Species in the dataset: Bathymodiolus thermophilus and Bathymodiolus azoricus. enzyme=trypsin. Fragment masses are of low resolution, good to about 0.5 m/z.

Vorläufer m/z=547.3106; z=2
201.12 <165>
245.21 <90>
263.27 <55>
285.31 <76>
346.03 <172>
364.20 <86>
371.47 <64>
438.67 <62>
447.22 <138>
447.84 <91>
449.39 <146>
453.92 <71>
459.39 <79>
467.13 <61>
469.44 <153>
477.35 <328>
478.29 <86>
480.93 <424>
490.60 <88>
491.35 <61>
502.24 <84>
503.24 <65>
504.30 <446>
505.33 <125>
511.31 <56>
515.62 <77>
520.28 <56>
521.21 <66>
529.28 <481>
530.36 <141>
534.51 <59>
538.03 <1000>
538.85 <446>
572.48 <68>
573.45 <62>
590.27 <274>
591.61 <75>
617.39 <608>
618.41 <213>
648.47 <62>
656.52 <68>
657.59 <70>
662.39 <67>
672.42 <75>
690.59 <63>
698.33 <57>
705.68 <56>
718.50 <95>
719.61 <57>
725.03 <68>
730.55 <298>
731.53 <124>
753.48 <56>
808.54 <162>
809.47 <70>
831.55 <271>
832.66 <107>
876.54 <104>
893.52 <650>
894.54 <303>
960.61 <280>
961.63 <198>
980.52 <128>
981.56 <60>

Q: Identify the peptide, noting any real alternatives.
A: {"ISYLLKIED": 0.99}

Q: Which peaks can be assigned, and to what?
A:
201.12  b2
364.20  b3
447.22  y7^2
459.39  b4-H2O
477.35  b4
478.29  b4+i
480.93  b8^2
504.30  y4
505.33  y4+i
538.03  parent-H2O^2
572.48  b5-H2O
590.27  b5
617.39  y5
618.41  y5+i
718.50  b6
719.61  b6+i
730.55  y6
731.53  y6+i
831.55  b7
832.66  b7+i
876.54  y7-NH3
893.52  y7
894.54  y7+i
960.61  b8
961.63  b8+i
980.52  y8
981.56  y8+i

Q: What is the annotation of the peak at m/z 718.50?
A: The annotation at m/z 718.50 is b6, which stands for the first 6 residues (ISYLLK), charge 1+.

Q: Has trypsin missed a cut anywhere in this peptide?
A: 1, C-terminal to K6.

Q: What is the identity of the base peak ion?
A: The ion parent-H2O^2 accounts for m/z 538.03: the whole peptide after loss of water.